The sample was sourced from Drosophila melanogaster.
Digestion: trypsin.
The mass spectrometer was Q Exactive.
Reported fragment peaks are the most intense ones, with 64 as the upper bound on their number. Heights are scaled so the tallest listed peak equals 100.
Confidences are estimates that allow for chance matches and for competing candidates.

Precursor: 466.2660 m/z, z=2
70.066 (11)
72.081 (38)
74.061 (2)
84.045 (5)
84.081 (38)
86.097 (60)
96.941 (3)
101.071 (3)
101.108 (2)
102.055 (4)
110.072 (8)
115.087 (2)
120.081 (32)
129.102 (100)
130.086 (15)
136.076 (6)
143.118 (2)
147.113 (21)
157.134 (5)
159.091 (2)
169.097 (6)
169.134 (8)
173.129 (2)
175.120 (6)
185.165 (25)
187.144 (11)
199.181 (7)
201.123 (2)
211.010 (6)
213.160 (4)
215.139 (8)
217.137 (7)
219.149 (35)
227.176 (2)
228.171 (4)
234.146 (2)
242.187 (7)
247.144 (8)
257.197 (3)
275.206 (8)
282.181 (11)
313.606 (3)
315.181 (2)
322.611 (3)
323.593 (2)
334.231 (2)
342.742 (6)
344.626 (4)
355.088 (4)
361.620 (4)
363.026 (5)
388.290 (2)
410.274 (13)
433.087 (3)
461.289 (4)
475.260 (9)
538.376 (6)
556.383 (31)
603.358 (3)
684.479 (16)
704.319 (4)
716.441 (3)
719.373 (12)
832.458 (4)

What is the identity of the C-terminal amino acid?
K, lysine.

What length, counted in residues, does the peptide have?
Peptide length = 7 residues.

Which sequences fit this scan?
* VIEEWKK: 95%

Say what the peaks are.
| m/z | ion |
|---|---|
| 72.081 | imm V |
| 84.045 | imm E-H2O |
| 84.081 | imm K-NH3 |
| 86.097 | imm L/I |
| 101.108 | imm K |
| 102.055 | imm E |
| 129.102 | y1-H2O |
| 130.086 | y1-NH3 |
| 147.113 | y1 |
| 159.091 | imm W |
| 185.165 | a2 |
| 213.160 | b2 |
| 257.197 | y2-H2O |
| 275.206 | y2 |
| 461.289 | y3 |
| 719.373 | y5 |
| 832.458 | y6 |

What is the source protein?
Cytochrome b5-related protein (Cyt-b5-r, P19967), residues 2 to 8.

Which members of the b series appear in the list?
b2.

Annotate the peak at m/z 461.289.
Ion: y3. m/z: 461.289. Corresponds to the last 3 residues (WKK), charge 1+.